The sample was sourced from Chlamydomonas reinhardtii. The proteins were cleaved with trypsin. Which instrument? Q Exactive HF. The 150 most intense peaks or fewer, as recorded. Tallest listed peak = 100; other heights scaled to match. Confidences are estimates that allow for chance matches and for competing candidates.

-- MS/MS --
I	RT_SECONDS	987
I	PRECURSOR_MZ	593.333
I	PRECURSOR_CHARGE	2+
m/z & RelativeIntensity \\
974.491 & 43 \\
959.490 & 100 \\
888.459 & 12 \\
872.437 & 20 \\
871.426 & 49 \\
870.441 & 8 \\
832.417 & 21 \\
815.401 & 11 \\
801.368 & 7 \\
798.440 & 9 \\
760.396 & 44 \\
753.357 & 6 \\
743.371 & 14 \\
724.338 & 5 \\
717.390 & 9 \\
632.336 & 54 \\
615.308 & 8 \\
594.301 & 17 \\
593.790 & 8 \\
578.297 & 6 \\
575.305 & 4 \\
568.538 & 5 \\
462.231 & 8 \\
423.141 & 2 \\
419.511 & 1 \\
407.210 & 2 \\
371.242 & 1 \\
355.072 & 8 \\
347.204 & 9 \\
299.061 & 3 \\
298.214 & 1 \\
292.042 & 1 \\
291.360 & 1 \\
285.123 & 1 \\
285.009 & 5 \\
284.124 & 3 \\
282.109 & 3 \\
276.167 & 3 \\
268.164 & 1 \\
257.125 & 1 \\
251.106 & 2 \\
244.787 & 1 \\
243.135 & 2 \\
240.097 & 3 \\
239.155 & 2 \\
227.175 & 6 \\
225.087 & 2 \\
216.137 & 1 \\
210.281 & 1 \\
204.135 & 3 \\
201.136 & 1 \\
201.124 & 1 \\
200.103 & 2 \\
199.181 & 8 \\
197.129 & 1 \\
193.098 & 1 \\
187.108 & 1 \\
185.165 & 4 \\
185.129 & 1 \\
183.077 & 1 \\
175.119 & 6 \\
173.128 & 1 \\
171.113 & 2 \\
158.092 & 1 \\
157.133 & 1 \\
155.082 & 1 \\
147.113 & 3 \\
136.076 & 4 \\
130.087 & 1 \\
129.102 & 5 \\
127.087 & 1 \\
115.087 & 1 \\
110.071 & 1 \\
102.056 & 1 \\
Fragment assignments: 175.12 y1 +R; 276.17 y2 +T; 347.20 y3 +A; 462.23 y4 +D; 632.34 y6 +GL; 760.40 y7 +Q; 888.46 y8 +Q; 959.49 y9 +A; 227.18 b2 +LL; 298.21 b3 +A; 158.09 y1-NH3; 615.31 y6-NH3; 743.37 y7-NH3; 870.44 y8-H2O; 871.43 y8-NH3; 199.18 a2; 157.13 int LA-CO; 171.11 int GL; 185.13 int LA; 200.10 int AQ; 257.13 int QQ; 872.44 y8-NH3 13C
Suggested sequence: LLAQQGLDATR
How sure: 99%
PTMs: none
Calculated monoisotopic mass: 1184.6513 Da
Explained intensity: 61%
From protein: Nuclear pore protein (CHLRE_17g717800v5, A0A2K3CQ27)
Position in protein: 60-70
Protein's organism: Chlamydomonas reinhardtii
Precursor neutral mass: 1184.651 Da
Residues whose order the peaks leave open: G6-L7